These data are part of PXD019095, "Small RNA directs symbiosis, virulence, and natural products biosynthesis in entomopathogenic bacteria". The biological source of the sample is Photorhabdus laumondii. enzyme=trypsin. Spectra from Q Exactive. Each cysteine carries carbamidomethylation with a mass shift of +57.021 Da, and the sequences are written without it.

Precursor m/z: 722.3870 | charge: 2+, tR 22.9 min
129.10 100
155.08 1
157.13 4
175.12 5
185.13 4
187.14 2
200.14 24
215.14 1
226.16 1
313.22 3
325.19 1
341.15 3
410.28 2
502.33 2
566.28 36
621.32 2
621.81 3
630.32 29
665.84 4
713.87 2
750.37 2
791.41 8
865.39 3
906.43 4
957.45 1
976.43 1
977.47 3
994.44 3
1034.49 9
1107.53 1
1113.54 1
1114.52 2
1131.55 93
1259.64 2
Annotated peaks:
- y1 +R, 175.12
- y4 +TLI, 502.33
- y6 +CE, 791.41
- y7 +D, 906.43
- y8 +A, 977.47
- y9 +G, 1034.49
- y10 +P, 1131.55
- y10^2, 566.28
- y11 +K, 1259.64
- y11^2, 630.32
- y12^2 +A, 665.84
- b2 +IA, 185.13
- b3 +K, 313.22
- b4 +P, 410.28
- y10-H2O, 1113.54
- y10-NH3, 1114.52
- y11-H2O^2, 621.32
- y11-NH3^2, 621.81
- a2, 157.13
- prec-NH3^2, 713.87
- int(PG), 155.08
- int(TL-CO), 187.14
- int(AK), 200.14
- int(TL), 215.14
- int(KP), 226.16
- int(PGAD), 341.15
Proposed sequence: IAKPGADCETLIR
Confidence: very high
Alternative assignments: none found
Modified residues: only the fixed ones
Calculated monoisotopic mass: 1442.7551 Da
Precursor error: +3.0 ppm
Bond coverage: 9 of 12
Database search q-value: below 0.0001
Neutral mass: 1442.759 Da